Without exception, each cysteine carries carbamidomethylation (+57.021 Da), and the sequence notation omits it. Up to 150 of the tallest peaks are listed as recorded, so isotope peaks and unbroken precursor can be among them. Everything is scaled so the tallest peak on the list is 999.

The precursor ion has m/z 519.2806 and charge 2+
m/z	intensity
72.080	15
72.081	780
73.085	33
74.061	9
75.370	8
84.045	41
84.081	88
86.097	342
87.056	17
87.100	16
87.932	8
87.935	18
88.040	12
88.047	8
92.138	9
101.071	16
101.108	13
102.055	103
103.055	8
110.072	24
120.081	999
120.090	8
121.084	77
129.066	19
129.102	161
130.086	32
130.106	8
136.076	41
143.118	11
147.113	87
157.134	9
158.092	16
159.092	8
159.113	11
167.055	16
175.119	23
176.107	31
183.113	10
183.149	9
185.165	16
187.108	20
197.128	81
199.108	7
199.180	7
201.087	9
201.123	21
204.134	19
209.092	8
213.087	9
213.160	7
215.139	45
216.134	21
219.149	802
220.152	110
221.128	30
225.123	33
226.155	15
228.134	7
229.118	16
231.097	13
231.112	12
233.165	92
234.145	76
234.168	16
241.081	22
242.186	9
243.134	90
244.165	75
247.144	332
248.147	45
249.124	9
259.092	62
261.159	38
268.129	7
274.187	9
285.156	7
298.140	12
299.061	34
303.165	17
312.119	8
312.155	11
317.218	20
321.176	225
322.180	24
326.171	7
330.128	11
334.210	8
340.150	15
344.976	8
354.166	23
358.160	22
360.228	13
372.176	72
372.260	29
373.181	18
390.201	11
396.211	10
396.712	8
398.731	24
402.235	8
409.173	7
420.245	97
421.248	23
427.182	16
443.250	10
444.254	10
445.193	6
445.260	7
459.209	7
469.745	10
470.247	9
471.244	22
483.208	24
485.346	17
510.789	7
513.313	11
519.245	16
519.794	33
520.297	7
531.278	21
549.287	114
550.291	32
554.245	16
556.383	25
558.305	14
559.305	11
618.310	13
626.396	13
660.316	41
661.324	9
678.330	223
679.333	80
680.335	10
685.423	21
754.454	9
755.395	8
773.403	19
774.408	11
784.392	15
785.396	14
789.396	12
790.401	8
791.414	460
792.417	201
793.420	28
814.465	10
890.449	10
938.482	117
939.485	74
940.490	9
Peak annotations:
mz,ion
72.081,immonium V
73.085,immonium V isotope
84.045,immonium E-18
84.081,immonium K-17
86.097,immonium L/I
87.100,immonium L/I isotope
101.108,immonium K
102.055,immonium E
120.081,immonium F
121.084,immonium F isotope
129.102,y1-18
130.086,y1-17
130.106,y1-18 isotope
147.113,y1
159.113,VS-28 internal
187.108,VS internal
201.123,EV-28 internal
215.139,LE-28 internal
216.134,y2-18
219.149,a2
220.152,a2 isotope
225.123,LE-18 internal
229.118,EV internal
231.097,EE-28 internal
233.165,FL-28 internal
234.145,y2
234.168,FL-28 internal isotope
241.081,EE-18 internal
243.134,LE internal
247.144,b2
248.147,b2 isotope
259.092,EE internal
261.159,FL internal
303.165,y3-18
321.176,y3
322.180,y3 isotope
340.150,EEV-18 internal
354.166,LEE-18 internal
358.160,EEV internal
360.228,b3
372.176,LEE internal
373.181,LEE internal isotope
390.201,FLE internal
396.211,y7^2
396.712,y7^2 isotope
402.235,y4-18
420.245,y4
421.248,y4 isotope
445.193,EEVS internal
469.745,y8^2
470.247,y8^2 isotope
471.244,LEEV internal
519.245,FLEE internal
531.278,y5-18
549.287,y5
550.291,y5 isotope
618.310,b5
660.316,y6-18
661.324,y6-18 isotope
678.330,y6
679.333,y6 isotope
680.335,y6 2nd isotope
773.403,y7-18
774.408,y7-18 isotope
791.414,y7
792.417,y7 isotope
793.420,y7 2nd isotope
938.482,y8
939.485,y8 isotope
940.490,y8 2nd isotope
Ranking:
1. VFLEEVSSK (0.99)
Molecular formula: C47H76N10O16
Theoretical neutral mass: 1036.5441 Da
Explained intensity: 85%
Bonds covered: 8 of 8
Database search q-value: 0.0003
Source protein: TldD/PmbA family (COPRO5265_1275, B5Y9Y1)
Location: 41-49
Residues the ladder does not order: none

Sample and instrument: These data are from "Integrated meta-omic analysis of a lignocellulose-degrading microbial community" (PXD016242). Sample conditions: organism: SEM1b microbial consortium (Ruminiclostridium thermocellum, Coprothermobacter proteolyticus, Methanothermobacter thermautotrophicus and others); material: cells from culture; medium: spruce cellulose medium; time: 23 h. For digestion, trypsin was used. For these measurements the instrument was Q Exactive and fragmentation was done by HCD.